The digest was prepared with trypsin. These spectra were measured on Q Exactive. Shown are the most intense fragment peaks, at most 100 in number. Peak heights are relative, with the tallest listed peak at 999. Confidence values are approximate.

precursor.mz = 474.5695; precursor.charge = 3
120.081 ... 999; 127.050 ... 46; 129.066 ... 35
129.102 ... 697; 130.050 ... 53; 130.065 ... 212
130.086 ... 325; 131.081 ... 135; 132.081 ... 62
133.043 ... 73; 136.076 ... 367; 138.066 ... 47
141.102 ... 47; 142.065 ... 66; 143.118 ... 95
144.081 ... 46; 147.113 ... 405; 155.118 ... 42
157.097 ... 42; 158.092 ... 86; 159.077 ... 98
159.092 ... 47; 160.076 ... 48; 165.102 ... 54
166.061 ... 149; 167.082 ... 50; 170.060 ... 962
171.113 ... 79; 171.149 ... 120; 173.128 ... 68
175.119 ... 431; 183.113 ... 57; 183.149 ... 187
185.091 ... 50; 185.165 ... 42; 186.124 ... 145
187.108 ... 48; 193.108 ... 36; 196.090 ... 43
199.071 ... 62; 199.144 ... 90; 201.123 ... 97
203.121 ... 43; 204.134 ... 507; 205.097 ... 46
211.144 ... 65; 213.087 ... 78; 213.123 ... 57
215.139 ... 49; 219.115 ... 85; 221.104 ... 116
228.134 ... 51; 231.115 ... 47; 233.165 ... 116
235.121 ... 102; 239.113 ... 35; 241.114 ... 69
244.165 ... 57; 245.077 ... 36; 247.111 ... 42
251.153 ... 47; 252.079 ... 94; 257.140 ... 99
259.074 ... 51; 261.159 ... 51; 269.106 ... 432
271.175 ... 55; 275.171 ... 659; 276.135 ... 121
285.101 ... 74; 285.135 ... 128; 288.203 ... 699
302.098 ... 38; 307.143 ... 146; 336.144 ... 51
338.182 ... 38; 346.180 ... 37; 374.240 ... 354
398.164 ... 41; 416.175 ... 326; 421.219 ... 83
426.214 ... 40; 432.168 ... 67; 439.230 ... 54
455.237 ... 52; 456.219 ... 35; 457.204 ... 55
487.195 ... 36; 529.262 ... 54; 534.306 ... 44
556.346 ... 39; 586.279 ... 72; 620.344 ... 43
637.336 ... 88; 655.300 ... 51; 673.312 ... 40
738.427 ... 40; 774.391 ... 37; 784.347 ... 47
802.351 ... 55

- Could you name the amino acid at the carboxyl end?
  K, that is, lysine.

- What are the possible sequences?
  MHFLGSEM(+15.99)VVAGK
Probability: 0.99

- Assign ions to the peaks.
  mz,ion
120.081,imm(F)
129.102,y1-H2O
130.086,y1-NH3
147.113,y1
186.124,y2-H2O
187.108,y2-NH3
204.134,y2
228.134,internal VAG
241.114,a2
269.106,b2
275.171,y3
346.180,internal M(+15.99)VV
374.240,y4
398.164,b3-H2O
416.175,b3
455.237,internal HFLG
529.262,b4
556.346,y6-CH4SO
586.279,b5
620.344,y6
655.300,b6-H2O
673.312,b6
784.347,b7-H2O
802.351,b7

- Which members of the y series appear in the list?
  y1, y2, y3, y4 and y6.

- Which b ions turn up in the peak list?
  b2, b3, b4, b5, b6 and b7.